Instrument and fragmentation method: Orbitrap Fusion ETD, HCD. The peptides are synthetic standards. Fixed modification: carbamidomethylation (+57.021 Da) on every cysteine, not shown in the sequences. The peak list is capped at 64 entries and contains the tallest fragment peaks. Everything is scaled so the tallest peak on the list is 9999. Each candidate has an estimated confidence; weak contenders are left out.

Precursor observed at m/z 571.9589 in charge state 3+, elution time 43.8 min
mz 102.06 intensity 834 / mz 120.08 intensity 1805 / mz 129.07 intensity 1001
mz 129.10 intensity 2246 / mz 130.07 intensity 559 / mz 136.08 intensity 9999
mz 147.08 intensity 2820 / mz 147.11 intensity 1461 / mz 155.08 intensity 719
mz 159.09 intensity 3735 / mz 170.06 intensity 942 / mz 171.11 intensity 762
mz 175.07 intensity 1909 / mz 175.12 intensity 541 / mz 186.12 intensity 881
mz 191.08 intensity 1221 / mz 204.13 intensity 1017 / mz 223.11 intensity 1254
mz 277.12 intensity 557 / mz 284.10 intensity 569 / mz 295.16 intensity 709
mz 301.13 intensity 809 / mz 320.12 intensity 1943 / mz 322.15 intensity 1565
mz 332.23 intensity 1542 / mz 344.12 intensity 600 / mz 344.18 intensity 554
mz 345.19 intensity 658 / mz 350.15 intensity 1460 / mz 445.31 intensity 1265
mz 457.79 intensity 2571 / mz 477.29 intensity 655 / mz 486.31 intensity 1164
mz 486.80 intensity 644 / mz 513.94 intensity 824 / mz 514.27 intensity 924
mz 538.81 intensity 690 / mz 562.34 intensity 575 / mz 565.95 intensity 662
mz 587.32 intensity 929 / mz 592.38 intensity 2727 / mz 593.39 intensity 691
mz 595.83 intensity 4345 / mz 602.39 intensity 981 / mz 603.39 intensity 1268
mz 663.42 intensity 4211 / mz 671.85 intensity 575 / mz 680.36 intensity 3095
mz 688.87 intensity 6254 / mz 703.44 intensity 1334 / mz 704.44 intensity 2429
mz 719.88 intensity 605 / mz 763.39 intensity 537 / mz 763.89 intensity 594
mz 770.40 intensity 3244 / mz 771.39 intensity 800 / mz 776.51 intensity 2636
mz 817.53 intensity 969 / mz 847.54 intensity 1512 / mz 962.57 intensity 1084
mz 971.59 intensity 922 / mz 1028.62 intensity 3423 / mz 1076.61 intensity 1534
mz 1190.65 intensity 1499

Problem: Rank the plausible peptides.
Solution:
1. SSYWNNDALAFLGKK (near certain)

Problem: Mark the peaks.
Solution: immonium F at 120.08; y1-H2O at 129.10; immonium Y at 136.08; a2 at 147.08; y1 at 147.11; immonium W at 159.09; int. LG at 171.11; b2 at 175.07; int. GK at 186.12; int. WN at 301.13; b3-H2O at 320.12; int. YW-CO at 322.15; y3 at 332.23; int. NND at 344.12; int. YW at 350.15; y4 at 445.31; y13+++ at 513.94; y13+++ isotope at 514.27; y10++ at 538.81; parent-H2O+++ at 565.95; y11-NH3++ at 587.32; y5 at 592.38; y5 isotope at 593.39; y11++ at 595.83; y6 at 663.42; y12-NH3++ at 680.36; y12++ at 688.87; y13++ at 770.40; y7 at 776.51; y8 at 847.54; y9 at 962.57; y10 at 1076.61; y11 at 1190.65